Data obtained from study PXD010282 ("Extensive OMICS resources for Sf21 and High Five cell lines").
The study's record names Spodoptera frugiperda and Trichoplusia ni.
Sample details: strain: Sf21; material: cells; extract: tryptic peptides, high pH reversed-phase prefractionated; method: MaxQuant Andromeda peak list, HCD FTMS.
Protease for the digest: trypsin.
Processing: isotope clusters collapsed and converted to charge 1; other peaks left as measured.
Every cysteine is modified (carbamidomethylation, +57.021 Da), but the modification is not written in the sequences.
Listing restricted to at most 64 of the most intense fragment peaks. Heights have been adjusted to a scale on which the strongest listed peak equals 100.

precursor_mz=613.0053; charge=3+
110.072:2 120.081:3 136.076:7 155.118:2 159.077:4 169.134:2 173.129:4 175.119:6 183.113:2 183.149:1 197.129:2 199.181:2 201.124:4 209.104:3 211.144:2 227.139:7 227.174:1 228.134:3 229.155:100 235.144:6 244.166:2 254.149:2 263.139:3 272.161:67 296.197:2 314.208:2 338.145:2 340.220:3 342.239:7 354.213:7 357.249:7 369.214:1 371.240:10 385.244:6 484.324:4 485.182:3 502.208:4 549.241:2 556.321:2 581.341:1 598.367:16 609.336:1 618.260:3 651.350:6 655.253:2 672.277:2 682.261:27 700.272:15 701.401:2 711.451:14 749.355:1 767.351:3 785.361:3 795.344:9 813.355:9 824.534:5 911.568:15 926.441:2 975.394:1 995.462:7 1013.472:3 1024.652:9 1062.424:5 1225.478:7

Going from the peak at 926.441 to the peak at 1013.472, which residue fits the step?
The gap amounts to 87.031; the matching residue is serine (S) at residue mass 87.032.

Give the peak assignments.
y1 175.119, y3 371.240, y4 484.324, y5 598.367, y6 711.451, y7 824.534, y8 911.568, y9 1024.652, b2 209.104, b3 338.145, b4 485.182, b6 700.272, b7 813.355, b8 926.441, b9 1013.472, y3-17 354.213, y5-17 581.341, b5-64 549.241, b6-18 682.261, b7-64 749.355, b7-18 795.344, b9-18 995.462, a6 672.277, a7 785.361, SII-18 internal 296.197, SII internal 314.208, H immonium 110.072

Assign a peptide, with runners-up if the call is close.
* HAEM[Oxidation]QSIISLLNIPVR, 99%

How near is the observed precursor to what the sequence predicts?
theoretical_mz=613.0049; error=+0.7 ppm.

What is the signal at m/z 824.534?
The peak at m/z 824.534 is the ion y7, which here means the last 7 residues (LLNIPVR), charge 1+.

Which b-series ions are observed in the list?
b2, b3, b4, b6, b7, b8 and b9.

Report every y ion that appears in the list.
y1, y3, y4, y5, y6, y7, y8 and y9.